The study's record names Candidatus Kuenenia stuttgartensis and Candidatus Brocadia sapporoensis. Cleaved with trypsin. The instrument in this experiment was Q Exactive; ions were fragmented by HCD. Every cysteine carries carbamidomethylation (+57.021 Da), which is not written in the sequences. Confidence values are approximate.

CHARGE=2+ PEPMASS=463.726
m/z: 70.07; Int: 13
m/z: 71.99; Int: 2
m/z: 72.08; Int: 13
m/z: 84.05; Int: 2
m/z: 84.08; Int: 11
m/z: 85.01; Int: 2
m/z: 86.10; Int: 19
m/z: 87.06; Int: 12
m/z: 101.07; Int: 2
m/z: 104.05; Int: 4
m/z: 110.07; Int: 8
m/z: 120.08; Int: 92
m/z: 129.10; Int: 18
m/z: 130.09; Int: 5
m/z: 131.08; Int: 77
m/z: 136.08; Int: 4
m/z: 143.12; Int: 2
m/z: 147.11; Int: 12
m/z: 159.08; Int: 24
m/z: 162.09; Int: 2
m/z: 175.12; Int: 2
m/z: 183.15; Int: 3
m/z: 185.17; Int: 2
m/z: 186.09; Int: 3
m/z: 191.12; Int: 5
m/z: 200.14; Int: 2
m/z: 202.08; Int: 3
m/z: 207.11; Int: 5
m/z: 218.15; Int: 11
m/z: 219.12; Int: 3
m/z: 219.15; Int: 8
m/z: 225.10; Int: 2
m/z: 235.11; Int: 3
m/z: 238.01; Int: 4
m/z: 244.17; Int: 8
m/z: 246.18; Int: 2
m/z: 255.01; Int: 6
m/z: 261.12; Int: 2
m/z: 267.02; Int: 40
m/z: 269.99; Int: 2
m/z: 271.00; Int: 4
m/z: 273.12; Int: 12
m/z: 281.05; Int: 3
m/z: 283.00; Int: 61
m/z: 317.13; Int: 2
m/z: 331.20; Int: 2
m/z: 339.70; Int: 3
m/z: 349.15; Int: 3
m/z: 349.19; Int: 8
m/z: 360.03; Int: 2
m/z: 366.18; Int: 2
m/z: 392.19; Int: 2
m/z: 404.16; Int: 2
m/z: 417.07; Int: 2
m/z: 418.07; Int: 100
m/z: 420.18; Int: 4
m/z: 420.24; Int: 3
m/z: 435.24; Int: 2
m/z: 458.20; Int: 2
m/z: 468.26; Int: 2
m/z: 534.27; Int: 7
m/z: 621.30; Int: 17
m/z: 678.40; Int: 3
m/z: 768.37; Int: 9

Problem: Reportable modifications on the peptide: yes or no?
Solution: The answer is no.

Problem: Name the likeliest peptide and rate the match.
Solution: SAFSNAMAK
Match confidence: 0.99

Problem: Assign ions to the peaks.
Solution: 147.11: y1 | 218.15: y2 | 349.19: y3 | 534.27: y5 | 621.30: y6 | 768.37: y7 | 159.08: b2 | 129.10: y1-H2O | 130.09: y1-NH3 | 200.14: y2-H2O | 131.08: a2 | 273.12: int(SNA) | 317.13: int(NAM) | 349.15: int(FSN) | 404.16: int(SNAM) | 84.08: immonium K-NH3 | 87.06: immonium N | 104.05: immonium M | 120.08: immonium F

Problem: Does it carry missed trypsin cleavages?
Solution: The peptide contains none.

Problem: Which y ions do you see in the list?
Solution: y1, y2, y3, y5, y6 and y7.

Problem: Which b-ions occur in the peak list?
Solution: b2.